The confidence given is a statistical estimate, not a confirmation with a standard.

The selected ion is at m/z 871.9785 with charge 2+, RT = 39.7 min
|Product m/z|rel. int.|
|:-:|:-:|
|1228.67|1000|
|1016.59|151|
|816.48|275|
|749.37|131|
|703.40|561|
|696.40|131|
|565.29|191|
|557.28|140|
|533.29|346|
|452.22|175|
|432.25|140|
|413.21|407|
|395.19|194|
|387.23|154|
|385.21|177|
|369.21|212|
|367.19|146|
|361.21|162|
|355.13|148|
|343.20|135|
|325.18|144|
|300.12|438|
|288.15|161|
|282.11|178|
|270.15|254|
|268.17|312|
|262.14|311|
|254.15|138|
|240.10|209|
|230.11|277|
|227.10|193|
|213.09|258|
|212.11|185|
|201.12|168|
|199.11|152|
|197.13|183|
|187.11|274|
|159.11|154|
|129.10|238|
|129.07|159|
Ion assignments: 262.14 is y2 +DK; 361.21 is y3 +V; 432.25 is y4 +A; 533.29 is y5 +T; 703.40 is y7 +GI; 816.48 is y8 +I; 1016.59 is y10 +SI; 1228.67 is y12 +PD; 187.11 is b2 +VS; 387.23 is b4 +VT; 129.10 is y1-18; 268.17 is b3-18; 369.21 is b4-18; 159.11 is a2; 201.12 is internal VT; 212.11 is internal TQ-18; 213.09 is internal PD; 230.11 is internal TQ; 270.15 is internal SVT-18; 282.11 is internal PDS-18; 288.15 is internal SVT; 300.12 is internal PDS; 413.21 is internal PDSI
Candidate peptides:
* VSVTQPDSIIGITAVDK: 99%
Mods: none
Calculated mass: 1741.9462 Da
Matched intensity: 71%
Backbone bonds with an ion: 10 of 16
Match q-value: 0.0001
Precursor neutral mass: 1741.942 Da
Residues whose order the peaks leave open: V1-S2, V3-T4, P6-D7, S8-I9, G11-I12, D16-K17

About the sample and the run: Source species: Oryctolagus cuniculus. Experimental condition: strain: paternal line R; material: seminal plasma; extract: 1D SDS-PAGE gel slices, in-gel trypsin digest. The proteins were cleaved with trypsin. The instrument was TripleTOF 5600.